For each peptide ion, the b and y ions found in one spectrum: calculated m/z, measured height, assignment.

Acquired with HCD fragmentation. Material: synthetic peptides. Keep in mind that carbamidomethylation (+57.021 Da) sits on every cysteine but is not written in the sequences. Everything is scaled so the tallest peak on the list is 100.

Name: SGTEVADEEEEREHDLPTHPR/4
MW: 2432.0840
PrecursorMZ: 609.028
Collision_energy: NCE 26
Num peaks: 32
145.061 9 b(2)
246.108 12 b(3)
272.172 4 y(2)
304.169 22 y(5)++
360.711 15 y(6)++
375.151 10 b(4)
409.231 3 y(3)
462.901 1 y(11)+++
474.219 4 b(5)
486.754 2 y(8)++
505.915 1 y(12)+++
510.278 4 y(4)
548.929 2 y(13)+++
591.943 10 y(14)+++
607.331 45 y(5)
629.326 2 y(10)++
630.286 20 y(15)+++
653.965 100 y(16)+++
686.987 84 y(17)+++
693.847 3 y(11)++
720.415 9 y(6)
730.002 42 y(18)+++
758.369 5 y(12)++
763.684 19 y(19)+++
782.691 9 y(20)+++
822.890 4 y(13)++
835.442 4 y(7)
857.345 3 b(15)++
887.411 3 y(14)++
944.925 8 y(15)++
980.443 11 y(16)++
1029.977 3 y(17)++

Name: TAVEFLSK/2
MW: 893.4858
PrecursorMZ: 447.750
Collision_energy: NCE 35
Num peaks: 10
147.113 17 y(1)
173.092 100 b(2)
234.145 75 y(2)
272.160 6 b(3)
347.229 38 y(3)
361.708 1 y(6)++
494.297 55 y(4)
623.340 59 y(5)
722.408 80 y(6)
793.445 20 y(7)

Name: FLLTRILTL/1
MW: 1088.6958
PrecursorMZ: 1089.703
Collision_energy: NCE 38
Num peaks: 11
132.102 4 y(1)
261.160 100 b(2)
374.244 25 b(3)
475.292 12 b(4)
615.419 5 y(5)
631.393 42 b(5)
716.466 20 y(6)
744.477 11 b(6)
829.551 18 y(7)
857.561 4 b(7)
958.608 8 b(8)

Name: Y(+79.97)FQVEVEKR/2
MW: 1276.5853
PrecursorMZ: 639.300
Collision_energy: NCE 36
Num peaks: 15
175.119 37 y(1)
303.214 51 y(2)
380.222 2 y(6)++
391.105 35 b(2)
432.257 24 y(3)
444.251 4 y(7)++
517.785 7 y(8)++
519.164 31 b(3)
531.325 43 y(4)
618.232 6 b(4)
660.367 96 y(5)
747.275 2 b(5)
759.436 100 y(6)
887.495 49 y(7)
1034.563 3 y(8)

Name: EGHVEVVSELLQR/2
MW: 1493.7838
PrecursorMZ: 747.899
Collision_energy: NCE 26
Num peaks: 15
175.119 8 y(1)
324.130 75 b(3)
423.199 41 b(4)
529.346 14 y(4)
552.241 40 b(5)
651.310 27 b(6)
654.867 77 y(11)++
658.388 9 y(5)
683.378 9 y(12)++
745.420 51 y(6)
750.378 22 b(7)
844.489 56 y(7)
943.557 44 y(8)
1072.600 100 y(9)
1171.668 61 y(10)

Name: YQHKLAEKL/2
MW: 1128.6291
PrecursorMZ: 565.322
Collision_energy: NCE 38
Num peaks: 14
132.102 12 y(1)
260.197 96 y(2)
292.129 47 b(2)
419.761 49 y(7)++
429.188 79 b(3)
460.277 56 y(4)
499.775 18 b(8)++
557.283 26 b(4)
573.361 44 y(5)
670.367 41 b(5)
701.456 76 y(6)
741.404 28 b(6)
838.515 100 y(7)
870.447 29 b(7)

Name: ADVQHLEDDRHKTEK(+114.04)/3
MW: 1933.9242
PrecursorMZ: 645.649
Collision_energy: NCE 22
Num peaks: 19
261.156 8 y(1)
286.140 8 b(3)
414.198 5 b(4)
456.754 10 y(6)++
491.246 3 y(3)
514.268 100 y(7)++
551.257 5 b(5)
571.781 4 y(8)++
590.273 4 b(10)++
636.302 16 y(9)++
664.341 6 b(6)
692.844 17 y(10)++
722.850 11 b(12)++
761.374 48 y(11)++
825.403 20 y(12)++
837.895 14 b(14)++
874.937 9 y(13)++
908.411 46 b(8)
1023.438 4 b(9)

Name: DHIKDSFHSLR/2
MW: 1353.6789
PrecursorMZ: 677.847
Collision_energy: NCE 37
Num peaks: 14
175.119 15 y(1)
253.093 100 b(2)
288.203 3 y(2)
366.177 16 b(3)
375.235 5 y(3)
495.262 4 y(8)++
512.294 5 y(4)
551.804 2 y(9)++
620.333 3 y(10)++
659.362 7 y(5)
746.394 29 y(6)
861.421 26 y(7)
989.516 39 y(8)
1102.600 21 y(9)

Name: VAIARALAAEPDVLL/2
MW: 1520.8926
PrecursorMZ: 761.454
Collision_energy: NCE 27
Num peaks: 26
132.102 2 y(1)
171.113 6 b(2)
245.186 56 y(2)
284.197 3 b(3)
344.254 3 y(3)
383.750 1 b(8)++
419.269 3 b(9)++
483.790 19 b(10)++
511.335 4 b(5)
532.317 2 b(11)++
556.334 44 y(5)
582.372 3 b(6)
589.830 25 b(12)++
639.364 21 b(13)++
685.377 5 y(6)
695.456 25 b(7)
695.906 3 b(14)++
756.414 1 y(7)
766.493 23 b(8)
827.451 1 y(8)
837.531 33 b(9)
966.573 100 b(10)
1178.653 36 b(12)
1238.710 1 y(12)
1277.721 36 b(13)
1390.805 2 b(14)

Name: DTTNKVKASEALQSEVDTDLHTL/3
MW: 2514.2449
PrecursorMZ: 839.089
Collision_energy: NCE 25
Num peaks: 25
132.102 20 y(1)
217.082 66 b(2)
242.150 14 y(4)++
370.208 46 y(3)
483.293 29 y(4)
560.267 14 b(5)
573.293 29 b(11)++
629.302 31 y(11)++
629.836 43 b(12)++
659.336 49 b(6)
693.865 100 b(13)++
699.367 29 y(6)
737.381 40 b(14)++
801.902 63 b(15)++
814.394 91 y(7)
851.436 31 b(16)++
908.950 29 b(17)++
913.463 77 y(8)
1016.987 37 b(19)++
1042.547 46 y(19)++
1073.529 23 b(20)++
1129.537 94 y(10)
1145.580 20 b(11)
1257.596 29 y(11)
1258.664 20 b(12)

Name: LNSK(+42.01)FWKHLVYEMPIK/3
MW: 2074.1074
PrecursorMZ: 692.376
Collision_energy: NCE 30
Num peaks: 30
147.113 44 y(1)
228.134 49 b(2)
260.197 4 y(2)
315.166 4 b(3)
357.250 57 y(3)
485.272 4 b(4)
488.290 29 y(4)
542.290 15 b(8)++
565.307 33 y(9)++
598.832 21 b(9)++
617.333 24 y(5)
629.355 4 y(10)++
632.340 6 b(5)
648.367 16 b(10)++
722.394 11 y(11)++
729.898 11 b(11)++
780.396 65 y(6)
794.420 29 b(12)++
795.929 30 y(12)++
859.940 21 b(13)++
879.464 56 y(7)
880.981 24 y(13)++
908.466 9 b(14)++
924.497 100 y(14)++
965.008 4 b(15)++
981.519 56 y(15)++
992.549 26 y(8)
1083.573 4 b(8)
1129.607 22 y(9)
1257.702 4 y(10)

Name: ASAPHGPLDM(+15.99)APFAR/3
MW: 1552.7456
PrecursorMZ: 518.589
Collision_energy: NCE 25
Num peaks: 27
159.076 8 b(2)
175.119 2 y(1)
245.642 27 y(4)++
246.156 2 y(2)
281.161 3 y(5)++
354.679 5 y(6)++
393.224 5 y(3)
412.192 4 y(7)++
423.709 6 b(9)++
464.225 2 b(5)
490.277 100 y(4)
497.227 28 b(10)++
521.247 1 b(6)
532.745 8 b(11)++
545.771 3 y(10)++
561.314 22 y(5)
614.301 13 y(11)++
662.827 23 y(12)++
698.346 23 y(13)++
708.350 5 y(6)
731.383 6 b(8)
741.862 20 y(14)++
823.377 3 y(7)
846.410 12 b(9)
993.446 4 b(10)
1064.483 7 b(11)
1090.535 2 y(10)

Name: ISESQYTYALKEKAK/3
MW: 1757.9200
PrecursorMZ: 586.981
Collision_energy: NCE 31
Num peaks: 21
147.113 6 y(1)
201.123 20 b(2)
218.150 8 y(2)
346.245 5 y(3)
394.255 1 y(7)++
475.287 6 y(4)
475.787 3 y(8)++
526.311 5 y(9)++
603.382 7 y(5)
607.843 14 y(10)++
671.872 8 y(11)++
715.388 41 y(12)++
771.396 14 b(13)++
779.909 40 y(13)++
787.504 10 y(7)
806.914 2 b(14)++
823.425 100 y(14)++
950.567 9 y(8)
1051.615 12 y(9)
1214.678 10 y(10)
1429.769 2 y(12)